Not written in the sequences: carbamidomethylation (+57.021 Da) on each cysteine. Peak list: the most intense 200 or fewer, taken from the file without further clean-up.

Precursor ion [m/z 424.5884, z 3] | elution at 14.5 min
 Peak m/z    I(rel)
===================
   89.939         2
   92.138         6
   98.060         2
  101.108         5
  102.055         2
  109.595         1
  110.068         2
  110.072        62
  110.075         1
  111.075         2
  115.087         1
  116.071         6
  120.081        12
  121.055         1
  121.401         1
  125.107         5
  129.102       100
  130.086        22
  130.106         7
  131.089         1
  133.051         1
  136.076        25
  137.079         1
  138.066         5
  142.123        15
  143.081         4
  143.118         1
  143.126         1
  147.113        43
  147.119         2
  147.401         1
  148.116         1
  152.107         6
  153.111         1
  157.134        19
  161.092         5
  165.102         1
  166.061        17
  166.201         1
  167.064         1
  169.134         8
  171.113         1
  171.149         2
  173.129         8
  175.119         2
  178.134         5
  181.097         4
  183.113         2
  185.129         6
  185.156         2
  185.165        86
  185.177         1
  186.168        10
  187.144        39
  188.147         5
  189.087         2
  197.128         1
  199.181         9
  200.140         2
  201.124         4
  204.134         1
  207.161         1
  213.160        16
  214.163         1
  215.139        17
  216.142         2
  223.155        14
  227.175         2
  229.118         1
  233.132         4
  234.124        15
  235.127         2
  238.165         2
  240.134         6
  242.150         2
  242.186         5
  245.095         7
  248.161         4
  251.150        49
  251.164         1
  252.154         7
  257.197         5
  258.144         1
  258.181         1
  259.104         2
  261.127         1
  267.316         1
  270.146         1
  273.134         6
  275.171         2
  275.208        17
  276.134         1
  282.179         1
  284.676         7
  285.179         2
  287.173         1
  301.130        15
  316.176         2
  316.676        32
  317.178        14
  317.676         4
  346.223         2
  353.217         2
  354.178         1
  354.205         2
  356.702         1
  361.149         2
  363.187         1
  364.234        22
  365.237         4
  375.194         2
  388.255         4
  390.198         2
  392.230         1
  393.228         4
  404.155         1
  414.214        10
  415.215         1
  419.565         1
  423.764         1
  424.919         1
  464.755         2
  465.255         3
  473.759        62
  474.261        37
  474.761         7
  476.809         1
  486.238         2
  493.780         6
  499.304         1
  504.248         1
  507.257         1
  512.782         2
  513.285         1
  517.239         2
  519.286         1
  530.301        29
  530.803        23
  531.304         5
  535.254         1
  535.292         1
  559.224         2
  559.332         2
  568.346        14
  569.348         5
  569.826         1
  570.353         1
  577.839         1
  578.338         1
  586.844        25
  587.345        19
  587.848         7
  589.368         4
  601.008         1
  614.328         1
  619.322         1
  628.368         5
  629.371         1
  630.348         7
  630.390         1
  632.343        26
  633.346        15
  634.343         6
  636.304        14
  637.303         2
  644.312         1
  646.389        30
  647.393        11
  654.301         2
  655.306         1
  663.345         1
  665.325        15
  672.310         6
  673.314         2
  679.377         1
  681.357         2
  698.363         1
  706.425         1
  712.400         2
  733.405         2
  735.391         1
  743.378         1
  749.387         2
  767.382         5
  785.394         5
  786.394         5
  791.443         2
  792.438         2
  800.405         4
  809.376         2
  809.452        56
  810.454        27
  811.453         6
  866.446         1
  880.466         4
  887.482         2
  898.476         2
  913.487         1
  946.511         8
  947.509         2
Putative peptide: VLLHYGGGSIKK, probability 99%
Molecular formula: C59H98N16O15 | Calculated mass: 1270.7398 Da | Cleavages seen: 9 of 11 | From protein: Iron-containing alcohol dehydrogenase (Cthe_0101, A3DBL3) | Protein's organism: Acetivibrio thermocellus | Neutral mass: 1270.743 Da
Fragment matches: 101.108 K immonium, 110.072 H immonium, 111.075 H immonium isotope, 129.102 y1-H2O, 130.086 y1-NH3, 130.106 y1-H2O isotope, 131.089 y1-NH3 isotope, 136.076 Y immonium, 137.079 Y immonium isotope, 147.113 y1, 148.116 y1 isotope, 173.129 internal SI-CO, 183.113 internal SI-H2O, 185.165 a2, 186.168 a2 isotope, 199.181 internal LL-CO, 201.124 internal SI, 213.160 b2, 214.163 b2 isotope, 223.155 internal LH-CO, 227.175 internal LL, 238.165 y4^2+, 240.134 internal GSI-H2O, 242.186 internal IK, 251.150 internal LH, 252.154 internal LH isotope, 257.197 y2-H2O, 258.144 internal GSI, 258.181 y2-NH3, 259.104 internal GGGS, 273.134 internal HY-CO, 275.208 y2, 301.130 internal HY, 316.176 y9^3+, 364.234 internal LLH, 365.237 internal LLH isotope, 414.214 internal LHY, 415.215 internal LHY isotope, 464.755 y9-H2O^2+, 473.759 y9^2+, 474.261 y9^2+ isotope, 474.761 y9^2+ 2nd isotope, 530.301 y10^2+, 530.803 y10^2+ isotope, 531.304 y10^2+ 2nd isotope, 577.839 y11-H2O^2+, 578.338 y11-H2O^2+ isotope, 586.844 y11^2+, 587.345 y11^2+ isotope, 587.848 y11^2+ 2nd isotope, 589.368 y6, 646.389 y7, 647.393 y7 isotope, 791.443 y8-H2O, 809.452 y8, 810.454 y8 isotope, 811.453 y8 2nd isotope, 866.446 b9-H2O, 946.511 y9, 947.509 y9 isotope

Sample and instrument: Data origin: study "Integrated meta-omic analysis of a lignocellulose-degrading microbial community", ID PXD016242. For digestion, trypsin was used. MS/MS on Q Exactive, fragmentation by HCD.